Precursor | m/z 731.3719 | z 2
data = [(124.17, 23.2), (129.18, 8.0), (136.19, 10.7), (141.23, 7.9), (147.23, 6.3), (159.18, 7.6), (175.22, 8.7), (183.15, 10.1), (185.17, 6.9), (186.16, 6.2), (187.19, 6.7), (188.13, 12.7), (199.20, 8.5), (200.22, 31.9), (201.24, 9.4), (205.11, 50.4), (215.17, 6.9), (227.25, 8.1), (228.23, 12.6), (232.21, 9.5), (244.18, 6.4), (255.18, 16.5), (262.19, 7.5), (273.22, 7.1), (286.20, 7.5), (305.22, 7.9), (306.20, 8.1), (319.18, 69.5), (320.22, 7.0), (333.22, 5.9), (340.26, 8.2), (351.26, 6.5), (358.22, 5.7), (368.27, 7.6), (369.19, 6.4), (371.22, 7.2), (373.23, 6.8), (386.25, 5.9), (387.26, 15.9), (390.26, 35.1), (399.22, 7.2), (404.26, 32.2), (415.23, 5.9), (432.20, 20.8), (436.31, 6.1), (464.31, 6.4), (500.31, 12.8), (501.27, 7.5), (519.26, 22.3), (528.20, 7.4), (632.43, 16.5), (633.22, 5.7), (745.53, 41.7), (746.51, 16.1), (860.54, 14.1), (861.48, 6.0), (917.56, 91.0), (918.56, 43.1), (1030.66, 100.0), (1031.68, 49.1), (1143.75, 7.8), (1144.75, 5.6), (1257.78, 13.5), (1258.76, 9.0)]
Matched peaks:
* 175.22 = y(1)
* 232.21 = y(2)
* 333.22 = y(3)
* 390.26 = y(4)
* 519.26 = y(5)
* 632.43 = y(6)
* 745.53 = y(7)
* 860.54 = y(8)
* 917.56 = y(9)
* 1030.66 = y(10)
* 1143.75 = y(11)
* 1257.78 = y(12)
* 205.11 = b(2)
* 319.18 = b(3)
* 432.20 = b(4)
* 215.17 = y(2)-NH3
* 187.19 = b(2)-H2O
* 188.13 = b(2)-NH3
* 415.23 = b(4)-NH3
* 528.20 = b(5)-NH3
* 404.26 = a(4)
* 746.51 = y(7) isotope
* 861.48 = y(8) isotope
* 918.56 = y(9) isotope
* 1031.68 = y(10) isotope
* 1144.75 = y(11) isotope
* 1258.76 = y(12) isotope
Top hit: GM[+15.9949]NILGDLIEGTGR 99%
Chemical formula: C60H104N18O22S | Calculated monoisotopic mass: 1460.7293 Da | Precursor error: -0.1 ppm | Protein match: Hexamerin 110 (Hex110, A0A7M6UMR7) | Position in protein: 374-387 | Precursor neutral mass: 1460.729 Da | Peptide ends: one end was not made by the enzyme

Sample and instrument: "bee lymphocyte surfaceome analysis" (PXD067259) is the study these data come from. Sample source (organism): Apis mellifera. The digesting enzyme was trypsin. The fragmentation method was HCD, and the measurements were made on Orbitrap Exploris 240. Fragment m/z values are accurate only to about 0.5.